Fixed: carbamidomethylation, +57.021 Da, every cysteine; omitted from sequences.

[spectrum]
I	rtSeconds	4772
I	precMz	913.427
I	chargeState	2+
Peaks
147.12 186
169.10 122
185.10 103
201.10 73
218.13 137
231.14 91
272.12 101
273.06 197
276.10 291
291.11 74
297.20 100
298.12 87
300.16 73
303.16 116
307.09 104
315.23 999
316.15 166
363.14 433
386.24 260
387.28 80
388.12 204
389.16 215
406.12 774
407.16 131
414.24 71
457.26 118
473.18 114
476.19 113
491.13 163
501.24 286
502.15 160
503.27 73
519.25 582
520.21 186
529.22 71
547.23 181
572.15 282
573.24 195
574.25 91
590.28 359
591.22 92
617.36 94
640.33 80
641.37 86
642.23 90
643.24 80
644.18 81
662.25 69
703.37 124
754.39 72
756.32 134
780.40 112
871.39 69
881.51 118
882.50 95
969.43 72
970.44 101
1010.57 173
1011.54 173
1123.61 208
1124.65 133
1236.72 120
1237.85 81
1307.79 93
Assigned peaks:
147.12 y1 +K
218.13 y2 +A
315.23 y3 +P
386.24 y4 +A
457.26 y5 +A
617.36 y6 +C
780.40 y7 +Y
881.51 y8 +T
1010.57 y9 +E
1123.61 y10 +L
1236.72 y11 +L
1307.79 y12 +A
291.11 b2 +(+43.01)-SC
406.12 b3 +D
519.25 b4 +L
590.28 b5 +A
703.37 b6 +L
201.10 y2-17
297.20 y3-18
273.06 b2-18
388.12 b3-18
501.24 b4-18
572.15 b5-18
491.13 a4
387.28 y4 M+1
407.16 b3 M+1
520.21 b4 M+1
591.22 b5 M+1
1124.65 y10 M+1
1237.85 y11 M+1
Rank 1: (+43.01)-SCDLALLETYCAAPAK
Assignment confidence: very likely
Other possibilities: none found
Modified residues: carbamylation on the N-terminus; Calculated mass: 1824.8386 Da; Share of listed intensity explained: 61%; Order not shown by the fragments: S1-C2

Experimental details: Digested with trypsin. For these spectra the fragmentation method was HCD. Expect fragment mass errors of up to 0.5 m/z.